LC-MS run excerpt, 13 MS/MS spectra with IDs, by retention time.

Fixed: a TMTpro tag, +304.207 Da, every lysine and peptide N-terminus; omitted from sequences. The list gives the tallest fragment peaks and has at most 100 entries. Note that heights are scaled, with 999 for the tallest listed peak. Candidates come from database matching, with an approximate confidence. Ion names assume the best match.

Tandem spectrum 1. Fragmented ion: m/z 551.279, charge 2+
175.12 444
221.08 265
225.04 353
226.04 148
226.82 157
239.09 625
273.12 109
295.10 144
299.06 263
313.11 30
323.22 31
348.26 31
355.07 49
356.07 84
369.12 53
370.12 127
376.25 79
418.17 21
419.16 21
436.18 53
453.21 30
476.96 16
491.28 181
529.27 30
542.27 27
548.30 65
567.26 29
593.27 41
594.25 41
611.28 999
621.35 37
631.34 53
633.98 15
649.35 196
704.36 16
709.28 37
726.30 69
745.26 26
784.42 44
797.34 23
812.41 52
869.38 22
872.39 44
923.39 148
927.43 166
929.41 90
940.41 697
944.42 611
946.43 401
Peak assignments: y1 175.12; y3 453.21; y5 611.28; y6 726.30; b1 376.25; b2 491.28; b3 548.30; b4 649.35; b5 812.41; b6 927.43; y2-NH3 273.12; y3-NH3 436.18; y5-H2O 593.27; y5-NH3 594.25; y6-NH3 709.28; b4-H2O 631.34; a1 348.26; a4 621.35; a5 784.42; precursor-H2O++ 542.27
Peptide matches:
1. ADGTYDR: firm, 99%
Calculated mass: 1100.5423 Da
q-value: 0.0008
Species: Bdellovibrio bacteriovorus
Neutral mass: 1100.543 Da

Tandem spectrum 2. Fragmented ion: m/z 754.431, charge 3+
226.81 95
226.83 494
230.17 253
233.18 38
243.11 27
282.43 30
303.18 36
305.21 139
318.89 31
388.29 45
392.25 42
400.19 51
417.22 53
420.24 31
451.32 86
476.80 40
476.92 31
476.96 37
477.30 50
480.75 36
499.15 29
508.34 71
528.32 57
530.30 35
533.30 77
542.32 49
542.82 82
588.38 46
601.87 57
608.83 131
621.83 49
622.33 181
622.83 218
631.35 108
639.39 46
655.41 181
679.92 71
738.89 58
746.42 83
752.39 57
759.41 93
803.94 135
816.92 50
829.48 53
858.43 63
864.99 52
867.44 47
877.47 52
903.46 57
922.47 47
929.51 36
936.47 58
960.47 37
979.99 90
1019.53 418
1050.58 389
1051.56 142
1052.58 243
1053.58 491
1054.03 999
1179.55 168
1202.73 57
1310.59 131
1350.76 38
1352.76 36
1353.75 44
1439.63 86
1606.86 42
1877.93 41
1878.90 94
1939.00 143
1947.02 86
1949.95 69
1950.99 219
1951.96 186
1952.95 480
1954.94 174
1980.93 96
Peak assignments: y1 451.32; y2 508.34; y3 655.41; y5 1202.73; y5++ 601.87; y7++ 679.92; y11++ 829.48; y12++ 864.99; b3 533.30; b8 903.46; b9 960.47; b11++ 746.42; b12 1606.86; b12++ 803.94; b13++ 877.47; intact tag 305.21
Peptide matches:
1. GGNAGGGQGVKDFGK: good, 90%
Calculated mass: 2260.2746 Da
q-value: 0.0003
Species: Bdellovibrio bacteriovorus
Neutral mass: 2260.271 Da

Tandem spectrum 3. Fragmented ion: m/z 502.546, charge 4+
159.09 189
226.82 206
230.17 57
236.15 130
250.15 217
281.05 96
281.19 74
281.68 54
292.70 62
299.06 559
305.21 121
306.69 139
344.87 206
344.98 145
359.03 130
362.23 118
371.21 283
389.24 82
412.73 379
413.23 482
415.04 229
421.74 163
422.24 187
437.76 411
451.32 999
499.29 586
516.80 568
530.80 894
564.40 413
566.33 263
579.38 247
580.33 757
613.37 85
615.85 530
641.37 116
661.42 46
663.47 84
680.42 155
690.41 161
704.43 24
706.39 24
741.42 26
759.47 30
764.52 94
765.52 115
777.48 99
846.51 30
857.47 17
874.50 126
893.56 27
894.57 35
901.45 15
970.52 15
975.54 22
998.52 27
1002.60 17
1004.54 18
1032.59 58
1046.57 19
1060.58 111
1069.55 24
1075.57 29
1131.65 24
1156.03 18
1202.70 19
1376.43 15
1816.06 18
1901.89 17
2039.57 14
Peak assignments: y1 451.32; y2 579.38; y3 680.42; y4 777.48; y4++ 389.24; b5 874.50; b5++ 437.76; b6 1060.58; b6++ 530.80; b7++ 580.33; b8++ 615.85; y2-NH3++ 281.68; y4-H2O 759.47; b5-NH3 857.47; b10-NH3++ 706.39; a5 846.51; a6 1032.59; Imm-W 159.09; intact tag 305.21
Peptide matches:
1. RVEGQWVAPTQK: firm, 99%
Calculated mass: 2006.1558 Da
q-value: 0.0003
Species: Bdellovibrio bacteriovorus
Neutral mass: 2006.155 Da

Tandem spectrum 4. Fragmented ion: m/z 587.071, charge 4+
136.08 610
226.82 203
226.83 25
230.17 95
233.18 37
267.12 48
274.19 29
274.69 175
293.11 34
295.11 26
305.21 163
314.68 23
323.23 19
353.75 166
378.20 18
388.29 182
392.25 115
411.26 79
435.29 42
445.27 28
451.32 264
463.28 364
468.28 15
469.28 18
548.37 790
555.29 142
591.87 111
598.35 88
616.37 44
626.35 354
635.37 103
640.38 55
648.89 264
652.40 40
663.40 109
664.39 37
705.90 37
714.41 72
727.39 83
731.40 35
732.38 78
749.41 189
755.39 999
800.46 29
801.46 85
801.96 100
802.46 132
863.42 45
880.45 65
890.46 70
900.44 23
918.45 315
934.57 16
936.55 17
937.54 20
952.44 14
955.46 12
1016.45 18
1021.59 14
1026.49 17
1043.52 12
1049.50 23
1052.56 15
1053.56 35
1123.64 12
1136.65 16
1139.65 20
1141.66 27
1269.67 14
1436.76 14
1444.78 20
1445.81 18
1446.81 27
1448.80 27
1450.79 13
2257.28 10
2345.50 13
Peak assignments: y1 451.32; y2 548.37; y2++ 274.69; y3 663.40; y5++ 591.87; y6++ 648.89; y7++ 714.41; b1 392.25; b2 463.28; b3 626.35; b4 755.39; b5 918.45; b6 1049.50; y6-NH3++ 640.38; y7-NH3++ 705.90; b2-H2O 445.27; b5-H2O 900.44; a2 435.29; a3 598.35; a4 727.39; a5 890.46; internal YM-CO 267.12; internal YE 293.11; internal YM 295.11; internal SKD 635.37; internal NSKD 749.41; Imm-Y 136.08; intact tag 305.21
Peptide matches:
1. SAYEYMNSKDPK: firm, 99%
Calculated mass: 2344.2555 Da
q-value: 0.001
Species: Bdellovibrio bacteriovorus
Neutral mass: 2344.255 Da

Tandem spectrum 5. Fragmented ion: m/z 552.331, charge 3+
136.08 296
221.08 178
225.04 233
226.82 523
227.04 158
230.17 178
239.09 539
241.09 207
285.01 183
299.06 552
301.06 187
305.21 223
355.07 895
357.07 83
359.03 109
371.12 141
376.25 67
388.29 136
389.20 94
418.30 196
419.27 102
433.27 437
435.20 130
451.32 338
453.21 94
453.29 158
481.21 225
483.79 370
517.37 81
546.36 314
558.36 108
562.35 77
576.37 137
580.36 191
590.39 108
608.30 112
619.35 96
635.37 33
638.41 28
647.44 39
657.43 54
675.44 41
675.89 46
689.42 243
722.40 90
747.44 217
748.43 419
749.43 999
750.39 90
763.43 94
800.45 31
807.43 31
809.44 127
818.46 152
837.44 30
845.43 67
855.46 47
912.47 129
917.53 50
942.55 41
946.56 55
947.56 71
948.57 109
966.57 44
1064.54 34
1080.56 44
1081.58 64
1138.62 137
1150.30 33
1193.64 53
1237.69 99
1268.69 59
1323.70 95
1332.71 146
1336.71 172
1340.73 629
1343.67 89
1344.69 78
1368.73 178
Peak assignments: y4++ 419.27; y5 966.57; y5++ 483.79; y7 1138.62; y8 1237.69; y8++ 619.35; b1 418.30; b2 517.37; b4 689.42; b5 818.46; b6 917.53; y2-NH3 590.39; y5-H2O 948.57; b5-H2O 800.45; intact tag 305.21
Peptide matches:
1. LVGDEVMKR: good, 90%
Calculated mass: 1653.9733 Da
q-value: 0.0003
Species: Bdellovibrio bacteriovorus
Neutral mass: 1653.971 Da

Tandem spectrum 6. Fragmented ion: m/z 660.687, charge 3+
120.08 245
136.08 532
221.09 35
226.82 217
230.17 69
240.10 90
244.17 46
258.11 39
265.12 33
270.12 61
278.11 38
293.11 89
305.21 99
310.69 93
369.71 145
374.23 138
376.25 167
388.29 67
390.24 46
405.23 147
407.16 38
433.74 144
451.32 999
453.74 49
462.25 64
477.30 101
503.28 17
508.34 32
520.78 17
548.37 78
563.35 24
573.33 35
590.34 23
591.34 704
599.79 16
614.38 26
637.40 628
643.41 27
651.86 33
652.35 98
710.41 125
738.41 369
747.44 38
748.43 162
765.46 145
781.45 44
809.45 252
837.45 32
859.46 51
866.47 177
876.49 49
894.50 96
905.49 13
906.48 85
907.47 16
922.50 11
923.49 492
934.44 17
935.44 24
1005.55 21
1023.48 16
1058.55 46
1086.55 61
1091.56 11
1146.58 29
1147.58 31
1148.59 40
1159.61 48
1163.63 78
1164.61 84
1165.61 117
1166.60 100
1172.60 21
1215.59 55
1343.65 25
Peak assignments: y1 451.32; y2 637.40; y3 765.46; y4 894.50; b1 376.25; b2 477.30; b3 591.34; b4 738.41; b5 809.45; b6 866.47; b7 923.49; b8 1086.55; b9 1215.59; b10 1343.65; y2-NH3++ 310.69; y3-H2O 747.44; y3-NH3 748.43; y4-H2O 876.49; b3-H2O 573.33; a3 563.35; a4 710.41; a5 781.45; a8 1058.55; internal GY 221.09; internal EQ-H2O 240.10; internal EQ 258.11; internal YE-CO 265.12; internal GGY 278.11; internal YE 293.11; internal GGYE 407.16; Imm-F 120.08; Imm-Y 136.08; intact tag 305.21
Peptide matches:
1. ATNFAGGYEQWK: firm, 99%
Calculated mass: 1979.0398 Da
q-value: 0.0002
Species: Bdellovibrio bacteriovorus
Neutral mass: 1979.039 Da

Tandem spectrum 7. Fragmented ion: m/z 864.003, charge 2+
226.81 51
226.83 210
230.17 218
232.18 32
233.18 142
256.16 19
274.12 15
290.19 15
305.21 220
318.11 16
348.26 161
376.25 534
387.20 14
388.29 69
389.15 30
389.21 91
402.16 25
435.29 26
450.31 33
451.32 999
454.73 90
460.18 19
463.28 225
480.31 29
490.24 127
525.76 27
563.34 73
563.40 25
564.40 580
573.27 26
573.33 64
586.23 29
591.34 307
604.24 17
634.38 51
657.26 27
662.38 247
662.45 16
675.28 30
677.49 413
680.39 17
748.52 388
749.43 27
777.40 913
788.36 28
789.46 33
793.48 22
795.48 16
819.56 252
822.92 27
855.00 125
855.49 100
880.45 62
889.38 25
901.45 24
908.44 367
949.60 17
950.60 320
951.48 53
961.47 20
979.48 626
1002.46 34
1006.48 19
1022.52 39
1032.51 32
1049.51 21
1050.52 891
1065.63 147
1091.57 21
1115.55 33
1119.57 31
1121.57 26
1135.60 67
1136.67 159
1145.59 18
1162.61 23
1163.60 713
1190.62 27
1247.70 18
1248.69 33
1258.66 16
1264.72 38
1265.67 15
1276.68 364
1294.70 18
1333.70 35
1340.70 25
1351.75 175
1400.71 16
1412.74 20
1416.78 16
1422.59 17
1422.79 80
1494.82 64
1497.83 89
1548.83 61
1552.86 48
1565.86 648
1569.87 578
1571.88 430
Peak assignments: y1 451.32; y2 564.40; y3 677.49; y4 748.52; y5 819.56; y6 950.60; y7 1065.63; y8 1136.67; y9 1264.72; y10 1351.75; b1 376.25; b2 463.28; b3 591.34; b4 662.38; b5 777.40; b6 908.44; b7 979.48; b8 1050.52; b9 1163.60; b10 1276.68; y9-NH3 1247.70; b3-H2O 573.33; b7-H2O 961.47; b8-H2O 1032.51; b9-H2O 1145.59; b10-H2O 1258.66; a1 348.26; a2 435.29; a3 563.34; a4 634.38; a6 880.45; a7 951.48; a8 1022.52; a9 1135.60; a10 1248.69; precursor-H2O++ 855.00; precursor-NH3++ 855.49; internal AAL 256.16; internal MAA 274.12; internal ADM 318.11; internal MAAL 387.20; internal ADMA 389.15; internal SQAD 402.16; intact tag 305.21
Peptide matches:
1. ASQADMAALIK: firm, 99%
Calculated mass: 1725.9944 Da
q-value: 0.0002
Species: Bdellovibrio bacteriovorus
Neutral mass: 1725.991 Da

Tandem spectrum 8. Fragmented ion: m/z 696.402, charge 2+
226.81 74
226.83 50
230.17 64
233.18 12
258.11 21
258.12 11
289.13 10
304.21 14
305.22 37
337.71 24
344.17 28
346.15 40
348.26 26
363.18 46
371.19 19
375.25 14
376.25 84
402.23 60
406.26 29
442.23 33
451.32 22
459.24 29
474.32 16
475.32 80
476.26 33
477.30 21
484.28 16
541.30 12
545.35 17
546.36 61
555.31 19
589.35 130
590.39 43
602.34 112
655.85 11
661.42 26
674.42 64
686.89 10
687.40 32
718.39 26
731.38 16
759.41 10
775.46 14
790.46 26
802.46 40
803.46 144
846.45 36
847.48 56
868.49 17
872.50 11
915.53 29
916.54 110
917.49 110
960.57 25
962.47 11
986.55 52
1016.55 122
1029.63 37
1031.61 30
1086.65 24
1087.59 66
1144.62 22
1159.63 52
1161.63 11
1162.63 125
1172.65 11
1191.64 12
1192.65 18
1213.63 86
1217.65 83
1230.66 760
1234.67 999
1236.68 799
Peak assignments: y3 363.18; y4 476.26; y5 589.35; y6 718.39; y7 846.45; y8 917.49; y9 1016.55; b1 376.25; b2 475.32; b3 546.36; b4 674.42; b5 803.46; b6 916.54; b7 1029.63; b8 1086.65; y2-NH3 289.13; y3-NH3 346.15; a1 348.26; a5 775.46; precursor-H2O++ 687.40; internal QEL 371.19; internal AQEL 442.23; internal QELI 484.28; intact tag 305.22
Peptide matches:
1. AVAQELIGMR: firm, 99%
Calculated mass: 1390.7927 Da
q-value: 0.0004
Species: Bdellovibrio bacteriovorus
Neutral mass: 1390.789 Da

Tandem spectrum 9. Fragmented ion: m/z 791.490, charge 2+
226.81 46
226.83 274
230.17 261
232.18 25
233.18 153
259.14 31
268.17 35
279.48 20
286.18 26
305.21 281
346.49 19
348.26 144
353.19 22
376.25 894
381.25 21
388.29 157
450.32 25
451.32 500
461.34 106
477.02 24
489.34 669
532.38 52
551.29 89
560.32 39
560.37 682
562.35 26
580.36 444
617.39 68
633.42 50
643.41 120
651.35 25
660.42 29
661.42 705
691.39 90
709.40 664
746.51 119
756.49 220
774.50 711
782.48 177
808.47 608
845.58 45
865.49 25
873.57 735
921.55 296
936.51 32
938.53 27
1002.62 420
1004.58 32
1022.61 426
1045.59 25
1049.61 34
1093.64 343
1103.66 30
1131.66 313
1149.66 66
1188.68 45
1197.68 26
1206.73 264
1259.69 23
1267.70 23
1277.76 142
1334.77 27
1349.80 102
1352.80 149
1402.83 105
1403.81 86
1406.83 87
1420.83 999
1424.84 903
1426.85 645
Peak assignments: y1 451.32; y2 580.36; y3 709.40; y4 808.47; y5 921.55; y6 1022.61; y7 1093.64; y8 1206.73; b1 376.25; b2 489.34; b3 560.37; b4 661.42; b5 774.50; b6 873.57; b7 1002.62; b8 1131.66; y2-H2O 562.35; y3-H2O 691.39; b4-H2O 643.41; b5-H2O 756.49; a1 348.26; a2 461.34; a3 532.38; a4 633.42; a5 746.51; a6 845.58; a8 1103.66; precursor-H2O++ 782.48; internal LAT-H2O 268.17; internal LAT 286.18; intact tag 305.21
Peptide matches:
1. ALATLVEEK: firm, 99%
Calculated mass: 1580.9635 Da
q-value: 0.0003
Species: Bdellovibrio bacteriovorus
Neutral mass: 1580.965 Da

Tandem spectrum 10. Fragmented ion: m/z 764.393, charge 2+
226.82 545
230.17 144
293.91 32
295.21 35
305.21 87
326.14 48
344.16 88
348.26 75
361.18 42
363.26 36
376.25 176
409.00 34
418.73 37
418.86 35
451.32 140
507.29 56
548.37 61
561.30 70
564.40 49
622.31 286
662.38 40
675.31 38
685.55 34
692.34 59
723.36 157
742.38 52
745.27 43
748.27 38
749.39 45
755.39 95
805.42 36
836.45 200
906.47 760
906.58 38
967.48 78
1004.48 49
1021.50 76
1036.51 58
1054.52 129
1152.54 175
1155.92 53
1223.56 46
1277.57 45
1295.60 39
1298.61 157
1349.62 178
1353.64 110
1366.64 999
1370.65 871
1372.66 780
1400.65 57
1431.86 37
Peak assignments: y3 361.18; y5 561.30; y6 692.34; y7 805.42; y8 906.47; y9 1021.50; y10 1152.54; b1 376.25; b2 507.29; b3 622.31; b4 723.36; b5 836.45; b6 967.48; b7 1054.52; y3-NH3 344.16; y6-NH3 675.31; y9-NH3 1004.48; b7-H2O 1036.51; a1 348.26; precursor-H2O++ 755.39; intact tag 305.21
Peptide matches:
1. AMDTLMSLGER: firm, 99%
Calculated mass: 1526.7757 Da
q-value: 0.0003
Species: Bdellovibrio bacteriovorus
Neutral mass: 1526.771 Da

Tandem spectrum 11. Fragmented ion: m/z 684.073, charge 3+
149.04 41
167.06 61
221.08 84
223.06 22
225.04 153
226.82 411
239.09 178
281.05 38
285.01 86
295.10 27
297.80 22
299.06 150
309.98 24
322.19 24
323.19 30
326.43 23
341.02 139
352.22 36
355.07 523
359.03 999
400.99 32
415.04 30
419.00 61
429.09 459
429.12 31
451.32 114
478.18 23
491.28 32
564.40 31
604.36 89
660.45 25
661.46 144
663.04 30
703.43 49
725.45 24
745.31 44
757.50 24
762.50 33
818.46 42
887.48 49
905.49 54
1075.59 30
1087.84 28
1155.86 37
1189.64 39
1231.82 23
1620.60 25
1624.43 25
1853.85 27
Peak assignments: y1 451.32; y2 564.40; y3 661.46; y4 762.50; b2 491.28; b3 604.36; b4 703.43; b5 818.46; b6 905.49; b8 1075.59; b9 1189.64; b6-H2O 887.48
Peptide matches:
1. ADLVDSLGNVTPIK: good, 90%
Calculated mass: 2049.1967 Da
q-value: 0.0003
Species: Bdellovibrio bacteriovorus
Neutral mass: 2049.197 Da

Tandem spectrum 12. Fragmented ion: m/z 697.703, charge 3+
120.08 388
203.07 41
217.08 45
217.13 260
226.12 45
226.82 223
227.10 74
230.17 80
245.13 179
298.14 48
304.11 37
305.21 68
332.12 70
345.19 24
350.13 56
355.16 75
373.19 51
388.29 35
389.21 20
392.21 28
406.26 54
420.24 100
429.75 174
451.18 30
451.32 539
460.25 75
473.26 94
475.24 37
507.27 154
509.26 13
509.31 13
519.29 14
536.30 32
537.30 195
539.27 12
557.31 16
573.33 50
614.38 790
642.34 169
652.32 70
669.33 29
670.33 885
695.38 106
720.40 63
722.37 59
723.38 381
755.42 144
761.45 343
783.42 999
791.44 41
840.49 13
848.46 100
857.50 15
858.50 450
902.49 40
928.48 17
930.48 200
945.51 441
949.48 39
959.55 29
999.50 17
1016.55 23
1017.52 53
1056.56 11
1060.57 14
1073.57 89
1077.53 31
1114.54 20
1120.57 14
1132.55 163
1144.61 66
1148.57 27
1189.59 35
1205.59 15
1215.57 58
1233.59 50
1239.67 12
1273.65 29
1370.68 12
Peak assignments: y1 451.32; y2 614.38; y3 761.45; y4 858.50; y4++ 429.75; y5 959.55; b1 420.24; b2 507.27; b3 670.33; b4 783.42; b5 930.48; b6 1017.52; b7 1132.55; b8 1233.59; y4-H2O 840.49; y6-H2O 1056.56; b3-H2O 652.32; b6-H2O 999.50; b7-H2O 1114.54; b8-H2O 1215.57; a3 642.34; a4 755.42; a5 902.49; a8 1205.59; internal SD 203.07; internal DT 217.08; internal PF-CO 217.13; internal PF 245.13; internal SDT 304.11; internal FSD-H2O 332.12; internal FSD 350.13; internal FSDT 451.18; Imm-F 120.08; intact tag 305.21
Peptide matches:
1. DSYIFSDTPFYK: firm, 99%
Calculated mass: 2090.0858 Da
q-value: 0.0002
Species: Bdellovibrio bacteriovorus
Neutral mass: 2090.087 Da

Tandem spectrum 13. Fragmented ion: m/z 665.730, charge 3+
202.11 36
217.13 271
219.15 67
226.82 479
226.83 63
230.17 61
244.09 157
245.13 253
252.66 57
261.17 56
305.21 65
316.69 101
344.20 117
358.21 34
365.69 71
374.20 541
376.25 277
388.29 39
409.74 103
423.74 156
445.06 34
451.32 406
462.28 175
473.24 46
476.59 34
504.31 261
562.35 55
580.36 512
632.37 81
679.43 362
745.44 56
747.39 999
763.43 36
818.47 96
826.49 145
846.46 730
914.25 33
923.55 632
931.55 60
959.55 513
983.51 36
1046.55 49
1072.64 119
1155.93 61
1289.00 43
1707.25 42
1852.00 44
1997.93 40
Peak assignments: y1 451.32; y2 580.36; y3 679.43; y4 826.49; y5 923.55; y5++ 462.28; b1 376.25; b2 504.31; b3 632.37; b4 747.39; b5 846.46; b6 959.55; b7 1072.64; y2-H2O 562.35; a5 818.47; a6 931.55; internal PF-CO 217.13; internal QD 244.09; internal PF 245.13; internal PFV 344.20; internal LPF 358.21; internal PFVE 473.24; intact tag 305.21
Peptide matches:
1. AQQDVLLPFVEK: firm, 99%
Calculated mass: 1994.1698 Da
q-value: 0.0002
Species: Bdellovibrio bacteriovorus
Neutral mass: 1994.168 Da

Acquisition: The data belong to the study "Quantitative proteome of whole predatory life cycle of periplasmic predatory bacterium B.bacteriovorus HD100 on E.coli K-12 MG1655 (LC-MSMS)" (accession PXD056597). The origin of the sample is Bdellovibrio bacteriovorus HD100. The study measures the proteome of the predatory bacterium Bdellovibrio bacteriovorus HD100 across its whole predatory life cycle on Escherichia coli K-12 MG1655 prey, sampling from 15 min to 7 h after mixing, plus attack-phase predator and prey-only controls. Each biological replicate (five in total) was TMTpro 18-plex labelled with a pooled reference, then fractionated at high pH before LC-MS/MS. Sample conditions: strain: HD100 and K-12 MG1655; material: cell pellet; genotype: wild type; medium: Ca/HEPES buffer. Protease for the digest: trypsin. For these measurements the instrument was Orbitrap Fusion Lumos.